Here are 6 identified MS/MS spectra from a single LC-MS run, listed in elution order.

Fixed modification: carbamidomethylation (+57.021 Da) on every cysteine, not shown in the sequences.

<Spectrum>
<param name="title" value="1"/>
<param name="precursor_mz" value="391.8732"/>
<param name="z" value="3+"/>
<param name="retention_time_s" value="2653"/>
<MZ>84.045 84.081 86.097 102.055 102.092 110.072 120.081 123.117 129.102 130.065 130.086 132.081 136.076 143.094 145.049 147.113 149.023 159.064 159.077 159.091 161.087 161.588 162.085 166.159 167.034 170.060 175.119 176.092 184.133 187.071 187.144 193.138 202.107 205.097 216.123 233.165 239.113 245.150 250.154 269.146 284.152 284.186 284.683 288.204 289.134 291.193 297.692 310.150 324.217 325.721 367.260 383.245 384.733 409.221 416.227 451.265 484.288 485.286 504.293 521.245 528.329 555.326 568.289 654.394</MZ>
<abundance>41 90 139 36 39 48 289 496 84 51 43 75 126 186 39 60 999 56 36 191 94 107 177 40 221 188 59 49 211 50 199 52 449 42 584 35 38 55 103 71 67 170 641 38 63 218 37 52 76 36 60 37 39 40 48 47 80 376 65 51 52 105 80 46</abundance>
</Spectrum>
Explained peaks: 84.045 (imm(E-H2O)); 84.081 (imm(K-NH3)); 102.055 (imm(E)); 110.072 (imm(H)); 120.081 (imm(F)); 129.102 (y1-H2O); 130.086 (y1-NH3); 147.113 (y1); 159.091 (imm(W)); 383.245 (y3); 484.288 (y4); 555.326 (y5); 654.394 (y6)
Matches: {"WFGEVATHVK": "fairly confident"}

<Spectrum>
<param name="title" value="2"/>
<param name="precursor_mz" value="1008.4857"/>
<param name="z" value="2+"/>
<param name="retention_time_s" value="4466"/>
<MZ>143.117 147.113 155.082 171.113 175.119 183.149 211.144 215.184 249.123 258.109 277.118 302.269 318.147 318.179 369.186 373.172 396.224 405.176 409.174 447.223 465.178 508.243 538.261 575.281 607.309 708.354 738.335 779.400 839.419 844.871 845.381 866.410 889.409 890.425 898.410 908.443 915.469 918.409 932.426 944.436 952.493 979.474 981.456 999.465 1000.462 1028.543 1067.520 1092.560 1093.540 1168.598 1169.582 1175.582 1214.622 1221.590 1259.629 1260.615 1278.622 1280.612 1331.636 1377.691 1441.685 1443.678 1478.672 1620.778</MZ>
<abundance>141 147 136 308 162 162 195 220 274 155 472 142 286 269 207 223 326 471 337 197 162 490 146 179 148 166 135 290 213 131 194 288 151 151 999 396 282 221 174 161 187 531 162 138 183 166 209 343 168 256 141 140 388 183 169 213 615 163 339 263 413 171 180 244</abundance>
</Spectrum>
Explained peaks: 143.117 (a2); 147.113 (y1); 171.113 (b2); 318.179 (b3); 373.172 (internal-AEAT); 405.176 (internal-FEQ); 409.174 (y3); 447.223 (b4); 508.243 (y4); 575.281 (b5); 607.309 (y5); 708.354 (y6); 779.400 (y7); 890.425 (y8-H2O); 908.443 (y8); 979.474 (y9); 1092.560 (y10); 1214.622 (y12-CH4SO); 1221.590 (y11); 1260.615 (y12-H2O); 1278.622 (y12); 1377.691 (y13-CH4SO); 1441.685 (y13)
Matches: {"AVFEQYGEIAEATVVM[+15.9949]DK": "confident"}

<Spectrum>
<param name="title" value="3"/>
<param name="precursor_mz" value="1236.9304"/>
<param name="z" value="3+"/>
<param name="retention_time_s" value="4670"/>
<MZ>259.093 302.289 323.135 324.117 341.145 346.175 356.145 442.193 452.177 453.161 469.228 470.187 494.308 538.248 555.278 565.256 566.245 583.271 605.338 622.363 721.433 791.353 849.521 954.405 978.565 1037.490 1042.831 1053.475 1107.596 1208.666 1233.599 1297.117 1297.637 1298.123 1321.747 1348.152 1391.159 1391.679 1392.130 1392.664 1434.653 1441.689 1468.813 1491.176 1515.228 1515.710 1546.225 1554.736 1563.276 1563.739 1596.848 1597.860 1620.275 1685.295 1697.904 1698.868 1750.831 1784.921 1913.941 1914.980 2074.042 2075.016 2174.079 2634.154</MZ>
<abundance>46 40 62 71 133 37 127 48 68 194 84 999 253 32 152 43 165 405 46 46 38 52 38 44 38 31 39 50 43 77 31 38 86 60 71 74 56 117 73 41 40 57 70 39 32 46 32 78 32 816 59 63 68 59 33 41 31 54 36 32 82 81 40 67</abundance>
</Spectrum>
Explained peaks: 259.093 (internal-EE); 323.135 (b3-H2O); 324.117 (b3-NH3); 341.145 (b3); 346.175 (internal-PFT); 356.145 (internal-PEE); 442.193 (a4); 452.177 (b4-H2O); 453.161 (b4-NH3); 469.228 (internal-PEEI); 470.187 (b4); 494.308 (y4); 565.256 (b5-H2O); 566.245 (b5-NH3); 583.271 (b5); 605.338 (y5-NH3); 622.363 (y5); 721.433 (y6); 849.521 (y7); 978.565 (y8); 1037.490 (y18^2); 1107.596 (y9); 1208.666 (y10); 1297.117 (y23^2); 1321.747 (y11); 1391.159 (y25^2); 1441.689 (y26^2); 1468.813 (y12); 1515.228 (y27^2); 1554.736 (y28-H2O^2); 1563.739 (y28^2); 1596.848 (y14); 1597.860 (y14 isotope); 1620.275 (y29^2); 1697.904 (y15); 1784.921 (y16); 2074.042 (y18)
Matches: {"NPEEIPFTSTGAEYVCESTGAFLTEEKVQPHLK": "confident"}

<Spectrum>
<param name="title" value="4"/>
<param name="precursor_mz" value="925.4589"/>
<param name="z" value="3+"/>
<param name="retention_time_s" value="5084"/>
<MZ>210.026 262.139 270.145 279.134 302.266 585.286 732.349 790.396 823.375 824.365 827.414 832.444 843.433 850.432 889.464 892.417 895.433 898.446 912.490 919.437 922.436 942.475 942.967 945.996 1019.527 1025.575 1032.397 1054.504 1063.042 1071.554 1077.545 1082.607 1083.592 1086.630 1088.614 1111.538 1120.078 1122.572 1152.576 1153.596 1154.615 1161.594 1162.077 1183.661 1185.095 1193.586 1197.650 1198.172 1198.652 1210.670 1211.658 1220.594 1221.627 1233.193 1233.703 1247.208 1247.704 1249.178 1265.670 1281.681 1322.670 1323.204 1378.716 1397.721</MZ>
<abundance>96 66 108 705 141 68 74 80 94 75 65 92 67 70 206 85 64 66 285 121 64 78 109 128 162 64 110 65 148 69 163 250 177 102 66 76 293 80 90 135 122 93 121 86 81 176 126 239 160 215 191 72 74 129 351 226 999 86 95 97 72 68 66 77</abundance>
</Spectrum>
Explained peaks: 832.444 (y15^2); 889.464 (y16^2); 919.437 (prec-H2O^3); 945.996 (y17^2); 1019.527 (y18^2); 1063.042 (y19^2); 1111.538 (y20-NH3^2); 1120.078 (y20^2); 1161.594 (y21-CH4SO^2); 1185.095 (y21-NH3^2); 1193.586 (y21^2)
Matches: {"GMSIM[+15.9949]NSFINDVFERVAGESGKLTR": "fairly confident"}

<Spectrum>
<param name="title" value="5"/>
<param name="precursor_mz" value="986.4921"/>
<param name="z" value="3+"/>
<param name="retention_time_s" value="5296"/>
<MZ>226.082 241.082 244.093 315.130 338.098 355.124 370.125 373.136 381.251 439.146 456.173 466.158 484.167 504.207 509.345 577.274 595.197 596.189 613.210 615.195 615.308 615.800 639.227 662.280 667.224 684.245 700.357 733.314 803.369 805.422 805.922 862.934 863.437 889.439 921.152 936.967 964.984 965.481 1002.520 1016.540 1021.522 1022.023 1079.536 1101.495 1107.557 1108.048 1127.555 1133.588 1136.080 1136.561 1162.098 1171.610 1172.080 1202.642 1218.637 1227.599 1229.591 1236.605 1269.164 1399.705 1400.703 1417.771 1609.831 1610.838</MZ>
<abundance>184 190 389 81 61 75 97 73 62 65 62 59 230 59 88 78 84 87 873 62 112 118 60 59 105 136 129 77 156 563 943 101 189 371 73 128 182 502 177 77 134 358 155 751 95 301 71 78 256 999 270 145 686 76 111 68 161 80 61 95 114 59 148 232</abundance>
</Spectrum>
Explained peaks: 504.207 (b5-H2O); 889.439 (y9); 1002.520 (y10); 1016.540 (y20^2); 1133.588 (y22^2); 1162.098 (y23^2); 1202.642 (y12); 1218.637 (y24^2); 1269.164 (y25^2); 1417.771 (y14)
Matches: {"GDFTTLGSFGTLDEVSKTVLPEASGVSSR": "fairly confident"}

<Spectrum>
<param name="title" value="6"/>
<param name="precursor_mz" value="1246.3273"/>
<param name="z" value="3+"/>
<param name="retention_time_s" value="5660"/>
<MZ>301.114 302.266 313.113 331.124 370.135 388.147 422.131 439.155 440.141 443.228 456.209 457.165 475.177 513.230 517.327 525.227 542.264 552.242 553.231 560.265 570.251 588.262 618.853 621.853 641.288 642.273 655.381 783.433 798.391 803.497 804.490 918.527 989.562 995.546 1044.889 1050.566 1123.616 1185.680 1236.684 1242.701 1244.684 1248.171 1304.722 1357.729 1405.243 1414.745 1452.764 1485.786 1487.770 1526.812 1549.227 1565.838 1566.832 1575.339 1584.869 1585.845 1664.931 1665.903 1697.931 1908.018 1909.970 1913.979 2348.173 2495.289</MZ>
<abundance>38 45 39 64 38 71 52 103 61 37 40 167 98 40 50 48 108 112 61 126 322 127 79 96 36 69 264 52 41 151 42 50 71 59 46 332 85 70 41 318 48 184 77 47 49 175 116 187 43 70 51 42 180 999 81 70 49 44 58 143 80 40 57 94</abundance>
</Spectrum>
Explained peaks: 301.114 (internal-GGEG); 313.113 (b4-H2O); 331.124 (b4); 370.135 (b5-H2O); 388.147 (b5); 443.228 (internal-PPFT); 457.165 (b6-H2O); 475.177 (b6); 517.327 (y5); 560.265 (a7); 570.251 (b7-H2O); 588.262 (b7); 621.853 (y13^2); 655.381 (internal-PPFTVL); 803.497 (y8); 918.527 (y9); 989.562 (y10); 1185.680 (y12); 1242.701 (y13); 1248.171 (y26^2); 1304.722 (y27^2); 1357.729 (y14); 1414.745 (y15); 1485.786 (y16); 1526.812 (y31^2); 1566.832 (y17-H2O); 1575.339 (y32^2); 1584.869 (y17); 1697.931 (y18); 2495.289 (b26)
Matches: {"SGGEGSIPPFTVLPSGVQITDIVAGDGPVADTGKGVTLK": "fairly confident"}

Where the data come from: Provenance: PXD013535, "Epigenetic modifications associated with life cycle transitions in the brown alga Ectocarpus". Sample: Ectocarpus siliculosus. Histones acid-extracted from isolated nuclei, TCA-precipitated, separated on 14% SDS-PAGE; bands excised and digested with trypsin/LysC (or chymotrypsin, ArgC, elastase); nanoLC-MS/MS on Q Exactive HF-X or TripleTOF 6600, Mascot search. The sample: strain: Ec32; material: histones from isolated nuclei; extract: acid-extracted histones, SDS-PAGE gel band, protease digest. Proteins were proteolysed with trypsin. Run on Q Exactive HF-X, fragmented with HCD.